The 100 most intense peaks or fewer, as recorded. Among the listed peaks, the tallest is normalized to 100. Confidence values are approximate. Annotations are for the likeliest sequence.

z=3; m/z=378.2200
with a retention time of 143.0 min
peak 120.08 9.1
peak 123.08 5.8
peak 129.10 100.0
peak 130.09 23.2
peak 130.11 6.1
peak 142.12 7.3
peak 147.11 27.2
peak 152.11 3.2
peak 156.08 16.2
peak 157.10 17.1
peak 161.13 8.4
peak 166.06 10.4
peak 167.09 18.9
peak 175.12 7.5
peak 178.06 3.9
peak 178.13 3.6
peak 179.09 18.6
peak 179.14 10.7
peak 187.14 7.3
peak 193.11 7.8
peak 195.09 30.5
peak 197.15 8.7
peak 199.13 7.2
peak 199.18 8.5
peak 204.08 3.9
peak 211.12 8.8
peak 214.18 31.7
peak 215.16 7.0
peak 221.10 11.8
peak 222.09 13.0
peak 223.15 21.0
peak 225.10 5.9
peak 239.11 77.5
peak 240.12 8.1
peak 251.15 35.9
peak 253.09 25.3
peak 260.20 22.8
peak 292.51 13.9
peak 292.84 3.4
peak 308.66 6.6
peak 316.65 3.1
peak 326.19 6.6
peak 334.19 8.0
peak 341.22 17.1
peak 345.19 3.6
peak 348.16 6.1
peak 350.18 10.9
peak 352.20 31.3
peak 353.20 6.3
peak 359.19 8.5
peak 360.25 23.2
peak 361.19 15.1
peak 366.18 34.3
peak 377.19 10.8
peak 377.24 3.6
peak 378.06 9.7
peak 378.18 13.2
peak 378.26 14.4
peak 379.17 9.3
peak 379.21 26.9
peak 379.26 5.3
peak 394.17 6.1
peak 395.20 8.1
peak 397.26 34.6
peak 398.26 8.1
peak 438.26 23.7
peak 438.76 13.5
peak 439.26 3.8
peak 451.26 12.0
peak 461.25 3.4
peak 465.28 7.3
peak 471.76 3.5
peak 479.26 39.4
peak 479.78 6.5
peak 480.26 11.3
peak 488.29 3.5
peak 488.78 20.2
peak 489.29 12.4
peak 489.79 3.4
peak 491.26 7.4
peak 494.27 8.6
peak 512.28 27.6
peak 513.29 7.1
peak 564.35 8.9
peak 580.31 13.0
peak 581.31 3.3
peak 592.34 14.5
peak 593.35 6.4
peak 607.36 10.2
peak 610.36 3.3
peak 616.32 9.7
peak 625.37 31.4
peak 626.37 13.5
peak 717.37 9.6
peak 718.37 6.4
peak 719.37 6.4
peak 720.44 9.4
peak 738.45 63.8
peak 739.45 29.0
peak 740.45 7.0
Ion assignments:
ion	m/z
y1	147.11
y2	260.20
y3	397.26
y3²⁺	199.13
y4	512.28
y5	625.37
y6	738.45
y7²⁺	438.26
y7³⁺	292.51
y8²⁺	488.78
y8³⁺	326.19
b1	157.10
b3	395.20
y1-NH3	130.09
y4-H2O	494.27
y5-H2O	607.36
y6-H2O	720.44
y8-H2O²⁺	479.78
a1	129.10
internal-THL-H2O	334.19
internal-THL	352.20
internal-IDH	366.18
internal-THLI	465.28
internal-HLID	479.26
a1 isotope	130.11
y7³⁺ isotope	292.84
internal-THL isotope	353.20
y3 isotope	398.26
y7²⁺ isotope	438.76
y7²⁺ 2nd isotope	439.26
internal-HLID isotope	480.26
y8²⁺ isotope	489.29
y8²⁺ 2nd isotope	489.79
y4 isotope	513.29
y5 isotope	626.37
y6 isotope	739.45
y6 2nd isotope	740.45
Sequence: [Carbamyl]-LTHLIDHLK
Chance of being right: 99%
Mods: carbamylation on the N-terminus | Elemental formula: C51H85N15O14 | Monoisotopic mass: 1131.6400 Da | Error: -1.7 ppm | Explained intensity: 49% | Species: Homo sapiens | Residues the ladder does not order: none

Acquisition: The sample is from Homo sapiens. Recorded for this sample: run type: fraction series; strain: HEK293; material: cells; dose: 250 µg peptide; fraction: 05. Proteins were digested with trypsin. These are HCD spectra.